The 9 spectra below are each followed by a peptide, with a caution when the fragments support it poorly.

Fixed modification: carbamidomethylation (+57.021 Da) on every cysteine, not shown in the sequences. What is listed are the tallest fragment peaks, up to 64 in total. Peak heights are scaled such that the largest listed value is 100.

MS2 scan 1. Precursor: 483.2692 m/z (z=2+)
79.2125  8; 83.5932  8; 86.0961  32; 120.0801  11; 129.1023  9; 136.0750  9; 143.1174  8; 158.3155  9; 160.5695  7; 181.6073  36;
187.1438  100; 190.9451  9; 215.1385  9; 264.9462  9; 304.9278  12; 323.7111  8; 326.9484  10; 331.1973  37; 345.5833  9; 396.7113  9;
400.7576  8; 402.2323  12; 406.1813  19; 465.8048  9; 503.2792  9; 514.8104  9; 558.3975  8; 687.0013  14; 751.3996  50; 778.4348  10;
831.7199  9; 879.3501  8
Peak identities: 86.0961 = imm. L/I | 120.0801 = imm. F | 129.1023 = y1-H2O | 187.1438 = a2 | 215.1385 = b2 | 331.1973 = y3 | 402.2323 = y4 | 503.2792 = y5 | 751.3996 = y7
Peptide call: TITFTAPSK
ID confidence: 98%
Calculated mass: 964.5229 Da

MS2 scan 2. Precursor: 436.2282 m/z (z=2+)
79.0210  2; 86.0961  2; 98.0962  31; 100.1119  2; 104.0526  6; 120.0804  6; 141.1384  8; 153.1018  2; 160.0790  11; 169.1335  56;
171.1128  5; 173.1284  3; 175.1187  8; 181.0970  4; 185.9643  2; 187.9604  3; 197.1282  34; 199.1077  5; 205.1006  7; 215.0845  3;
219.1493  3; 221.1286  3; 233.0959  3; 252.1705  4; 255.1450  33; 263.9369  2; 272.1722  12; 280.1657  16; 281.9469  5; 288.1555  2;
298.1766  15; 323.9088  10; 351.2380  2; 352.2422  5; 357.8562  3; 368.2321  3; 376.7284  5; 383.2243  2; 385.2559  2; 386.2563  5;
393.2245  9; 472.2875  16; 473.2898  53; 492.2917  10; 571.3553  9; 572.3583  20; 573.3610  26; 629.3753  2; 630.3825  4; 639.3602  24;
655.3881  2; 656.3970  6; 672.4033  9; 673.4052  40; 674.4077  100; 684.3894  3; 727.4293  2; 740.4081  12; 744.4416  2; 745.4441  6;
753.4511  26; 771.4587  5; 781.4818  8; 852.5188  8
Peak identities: 104.0526 = imm. M | 120.0804 = imm. F | 175.1187 = y1 | 205.1006 = a2 | 215.0845 = b2-H2O | 233.0959 = b2 | 393.2245 = y3 | 492.2917 = y4 | 639.3602 = y5 | 740.4081 = y6
Peptide call: MTFVAFR
ID confidence: 90%
Calculated mass: 870.4422 Da

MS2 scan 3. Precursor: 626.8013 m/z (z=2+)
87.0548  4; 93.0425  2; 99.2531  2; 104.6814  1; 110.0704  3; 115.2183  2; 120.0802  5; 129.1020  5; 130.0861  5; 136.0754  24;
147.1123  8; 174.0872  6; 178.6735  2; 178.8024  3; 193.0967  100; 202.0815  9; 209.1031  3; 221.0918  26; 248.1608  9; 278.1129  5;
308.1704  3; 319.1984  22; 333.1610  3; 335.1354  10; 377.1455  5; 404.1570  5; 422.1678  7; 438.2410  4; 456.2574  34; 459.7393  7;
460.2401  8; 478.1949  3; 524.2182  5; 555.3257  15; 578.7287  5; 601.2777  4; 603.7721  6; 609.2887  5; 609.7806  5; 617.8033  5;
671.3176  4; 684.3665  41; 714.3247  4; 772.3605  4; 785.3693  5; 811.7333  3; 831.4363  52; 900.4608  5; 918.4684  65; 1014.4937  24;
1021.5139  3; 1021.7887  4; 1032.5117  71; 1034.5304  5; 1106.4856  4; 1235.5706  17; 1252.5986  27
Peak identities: 87.0548 = imm. N | 110.0704 = imm. H | 120.0802 = imm. F | 129.1020 = y1-H2O | 130.0861 = y1-NH3 | 136.0754 = imm. Y | 147.1123 = y1 | 174.0872 = internal NS-CO | 193.0967 = a2 | 202.0815 = internal NS | 209.1031 = internal HA | 221.0918 = b2 | 248.1608 = y2 | 278.1129 = internal YN | 308.1704 = internal VHA | 319.1984 = y3 | 335.1354 = b3 | 404.1570 = b4-H2O | 422.1678 = b4 | 456.2574 = y4 | 459.7393 = y8^2 | 478.1949 = internal NSFE | 555.3257 = y5 | 684.3665 = y6 | 831.4363 = y7 | 900.4608 = y8-H2O | 918.4684 = y8 | 1014.4937 = y9-H2O | 1032.5117 = y9 | 1106.4856 = b10 | 1252.5986 = precursor
Peptide call: GYNSFEVHATK
ID confidence: 99%
Calculated mass: 1251.5884 Da

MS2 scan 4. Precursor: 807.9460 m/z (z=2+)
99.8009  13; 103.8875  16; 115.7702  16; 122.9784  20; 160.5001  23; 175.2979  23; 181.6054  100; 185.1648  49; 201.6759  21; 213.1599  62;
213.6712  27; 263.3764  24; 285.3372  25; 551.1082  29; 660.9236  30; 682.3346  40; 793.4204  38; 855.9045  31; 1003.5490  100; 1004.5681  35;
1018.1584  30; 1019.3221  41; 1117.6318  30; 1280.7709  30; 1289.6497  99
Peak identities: no ion series assigned
Peptide call: unknown

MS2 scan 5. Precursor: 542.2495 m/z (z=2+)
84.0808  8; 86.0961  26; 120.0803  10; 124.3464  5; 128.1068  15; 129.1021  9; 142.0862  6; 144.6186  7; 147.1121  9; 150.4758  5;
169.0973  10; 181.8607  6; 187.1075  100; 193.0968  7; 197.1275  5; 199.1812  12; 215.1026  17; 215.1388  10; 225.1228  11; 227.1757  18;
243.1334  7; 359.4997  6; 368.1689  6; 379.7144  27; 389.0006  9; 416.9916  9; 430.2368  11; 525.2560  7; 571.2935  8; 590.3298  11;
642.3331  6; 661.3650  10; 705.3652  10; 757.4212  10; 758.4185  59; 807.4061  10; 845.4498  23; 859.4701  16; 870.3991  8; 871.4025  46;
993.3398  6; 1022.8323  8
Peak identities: no ion series assigned
Peptide call: no confident match

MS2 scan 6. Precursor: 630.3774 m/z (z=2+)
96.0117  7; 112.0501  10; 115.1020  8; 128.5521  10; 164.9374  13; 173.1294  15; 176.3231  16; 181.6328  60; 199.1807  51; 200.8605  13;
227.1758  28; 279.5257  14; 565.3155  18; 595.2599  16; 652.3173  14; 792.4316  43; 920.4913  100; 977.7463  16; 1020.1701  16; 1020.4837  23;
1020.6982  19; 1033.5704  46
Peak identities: 199.1807 = a2 | 227.1758 = b2 | 565.3155 = y5 | 792.4316 = y8 | 920.4913 = y10 | 1033.5704 = y11
Peptide call: LLLGAGAVAYGVR
ID confidence: 90%
Calculated mass: 1258.7398 Da

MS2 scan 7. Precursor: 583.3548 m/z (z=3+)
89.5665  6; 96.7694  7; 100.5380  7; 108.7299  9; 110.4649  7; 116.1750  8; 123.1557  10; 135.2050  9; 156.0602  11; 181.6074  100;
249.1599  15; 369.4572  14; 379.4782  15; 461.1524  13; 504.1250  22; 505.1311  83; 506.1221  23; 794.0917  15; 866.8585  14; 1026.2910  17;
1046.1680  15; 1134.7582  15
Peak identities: no ion series assigned
Peptide call: not identified

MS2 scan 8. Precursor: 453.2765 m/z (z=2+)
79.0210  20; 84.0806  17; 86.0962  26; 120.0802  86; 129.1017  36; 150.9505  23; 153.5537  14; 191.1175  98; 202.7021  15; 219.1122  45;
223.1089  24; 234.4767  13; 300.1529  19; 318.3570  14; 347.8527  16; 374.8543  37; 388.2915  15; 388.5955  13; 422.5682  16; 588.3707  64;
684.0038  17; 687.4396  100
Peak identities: 84.0806 = imm. K-NH3 | 86.0962 = imm. L/I | 120.0802 = imm. F | 129.1017 = y1-H2O | 191.1175 = a2 | 219.1122 = b2 | 300.1529 = internal VAE | 388.2915 = y3 | 588.3707 = y5 | 687.4396 = y6
Peptide call: AFVAELKK
ID confidence: 65%

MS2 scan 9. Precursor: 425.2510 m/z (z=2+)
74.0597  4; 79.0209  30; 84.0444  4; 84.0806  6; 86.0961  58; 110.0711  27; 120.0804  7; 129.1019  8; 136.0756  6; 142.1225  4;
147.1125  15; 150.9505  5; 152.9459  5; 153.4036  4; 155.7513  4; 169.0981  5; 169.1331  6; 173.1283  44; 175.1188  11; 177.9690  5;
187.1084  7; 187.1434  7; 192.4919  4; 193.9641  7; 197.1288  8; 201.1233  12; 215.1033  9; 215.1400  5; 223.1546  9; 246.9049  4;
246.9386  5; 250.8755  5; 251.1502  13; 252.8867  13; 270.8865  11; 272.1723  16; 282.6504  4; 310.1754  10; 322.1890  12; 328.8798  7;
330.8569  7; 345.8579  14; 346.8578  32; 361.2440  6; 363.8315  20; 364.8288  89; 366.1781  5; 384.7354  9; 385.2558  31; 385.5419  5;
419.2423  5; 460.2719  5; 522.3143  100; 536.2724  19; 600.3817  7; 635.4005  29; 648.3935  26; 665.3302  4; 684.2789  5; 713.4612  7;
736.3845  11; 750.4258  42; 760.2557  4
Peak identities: 86.0961 = imm. L/I | 110.0711 = imm. H | 175.1188 = y1 | 187.1084 = a2 | 215.1033 = b2 | 272.1723 = y2 | 310.1754 = b3-H2O | 366.1781 = internal DLH | 385.2558 = y3 | 522.3143 = y4 | 635.4005 = y5 | 750.4258 = y6
Peptide call: VDLHLPR
ID confidence: 95%
Calculated mass: 848.4868 Da

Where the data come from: Proteins were digested with trypsin. Run on LTQ Orbitrap. These are deconvoluted peaks, so an ion of higher charge, the precursor included, can appear at its 1+ m/z.